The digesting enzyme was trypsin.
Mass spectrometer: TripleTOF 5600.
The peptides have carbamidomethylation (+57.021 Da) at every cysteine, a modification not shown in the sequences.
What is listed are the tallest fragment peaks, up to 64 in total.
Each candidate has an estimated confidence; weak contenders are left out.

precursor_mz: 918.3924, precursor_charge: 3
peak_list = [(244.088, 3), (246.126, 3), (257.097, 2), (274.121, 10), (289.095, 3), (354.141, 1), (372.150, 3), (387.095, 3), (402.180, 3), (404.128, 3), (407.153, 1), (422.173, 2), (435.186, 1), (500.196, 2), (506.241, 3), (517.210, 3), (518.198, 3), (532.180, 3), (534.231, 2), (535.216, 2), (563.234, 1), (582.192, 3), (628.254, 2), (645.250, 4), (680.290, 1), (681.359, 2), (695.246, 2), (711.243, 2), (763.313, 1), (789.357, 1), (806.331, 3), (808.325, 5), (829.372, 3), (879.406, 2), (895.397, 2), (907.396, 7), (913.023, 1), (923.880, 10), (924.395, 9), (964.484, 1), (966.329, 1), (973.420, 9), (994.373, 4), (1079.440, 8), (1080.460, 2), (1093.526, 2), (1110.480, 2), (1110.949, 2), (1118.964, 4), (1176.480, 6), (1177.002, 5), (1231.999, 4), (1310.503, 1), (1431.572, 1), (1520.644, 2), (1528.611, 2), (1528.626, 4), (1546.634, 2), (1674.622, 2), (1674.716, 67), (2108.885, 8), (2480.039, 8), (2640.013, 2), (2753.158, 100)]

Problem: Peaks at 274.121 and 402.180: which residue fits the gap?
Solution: They sit 128.059 apart, and that matches glutamine (Q) (residue mass 128.059).

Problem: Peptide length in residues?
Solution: Residues: 22.

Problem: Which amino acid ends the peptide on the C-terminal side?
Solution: Lysine, written K.

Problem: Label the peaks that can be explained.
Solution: {"422.173": "y3", "582.192": "y4", "711.243": "y5", "994.373": "y7", "1310.503": "y9", "1520.644": "y11", "1674.716": "y13", "923.880": "y15++", "973.420": "y16++", "2108.885": "y17", "2480.039": "y20", "274.121": "b2", "402.180": "b3", "517.210": "b4", "808.325": "b6", "907.396": "b7", "1079.440": "b9", "1110.480": "y18-NH3++", "1231.999": "y20-NH3++", "246.126": "a2", "879.406": "a7", "2753.158": "parent", "289.095": "CQ internal", "372.150": "QDQ internal", "407.153": "DQY internal", "435.186": "YVGD internal", "532.180": "CQDQ internal", "535.216": "QDQY internal"}

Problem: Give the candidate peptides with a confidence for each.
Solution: {"ICQDQYVGDPGPICRPWECCDK": "confident, 99%"}

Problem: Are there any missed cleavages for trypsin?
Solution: Missed cleavages: none.

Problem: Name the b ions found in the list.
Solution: b2, b3, b4, b6, b7 and b9.

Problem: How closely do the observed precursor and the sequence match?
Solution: The deviation from the calculated m/z of 918.3907 is +1.9 ppm.